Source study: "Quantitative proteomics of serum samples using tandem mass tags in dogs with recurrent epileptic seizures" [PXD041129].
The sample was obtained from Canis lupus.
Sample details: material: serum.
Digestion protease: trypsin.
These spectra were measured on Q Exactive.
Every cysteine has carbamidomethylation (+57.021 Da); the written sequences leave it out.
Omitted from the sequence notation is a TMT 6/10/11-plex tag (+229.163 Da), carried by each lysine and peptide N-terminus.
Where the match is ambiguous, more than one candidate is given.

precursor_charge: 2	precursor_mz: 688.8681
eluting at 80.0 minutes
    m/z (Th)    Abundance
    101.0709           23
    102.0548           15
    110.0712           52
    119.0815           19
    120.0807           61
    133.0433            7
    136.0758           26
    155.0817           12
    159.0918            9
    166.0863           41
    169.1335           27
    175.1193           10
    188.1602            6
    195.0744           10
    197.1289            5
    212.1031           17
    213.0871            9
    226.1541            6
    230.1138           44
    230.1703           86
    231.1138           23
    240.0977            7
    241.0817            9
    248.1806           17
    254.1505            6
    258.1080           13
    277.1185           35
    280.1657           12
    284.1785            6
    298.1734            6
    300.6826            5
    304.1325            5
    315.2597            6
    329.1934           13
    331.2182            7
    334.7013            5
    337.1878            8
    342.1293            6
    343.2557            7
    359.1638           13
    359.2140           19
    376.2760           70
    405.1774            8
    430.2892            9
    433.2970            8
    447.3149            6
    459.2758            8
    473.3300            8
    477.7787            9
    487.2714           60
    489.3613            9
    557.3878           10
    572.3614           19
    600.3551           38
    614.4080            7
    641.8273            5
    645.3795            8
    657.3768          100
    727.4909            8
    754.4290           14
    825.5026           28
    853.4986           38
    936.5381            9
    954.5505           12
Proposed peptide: EQIGPVTQEF
Confidence in the match: 50%
Alternative assignments: EQLGPVTQEF (prob. 50%)
These differ only by I and L, which have the same mass.
Observed mass: 1375.722 Da
Ion assignments, assuming the first: 166.0863 = y1; 359.2140 = b1; 487.2714 = b2; 600.3551 = b3; 657.3768 = b4; 754.4290 = b5; 853.4986 = b6; 954.5505 = b7; 277.1185 = y2-H2O; 405.1774 = y3-H2O; 936.5381 = b7-H2O; 331.2182 = a1; 459.2758 = a2; 572.3614 = a3; 825.5026 = a6; 254.1505 = GPV internal; 101.0709 = imm Q; 102.0548 = imm E; 120.0807 = imm F; 230.1703 = tag ion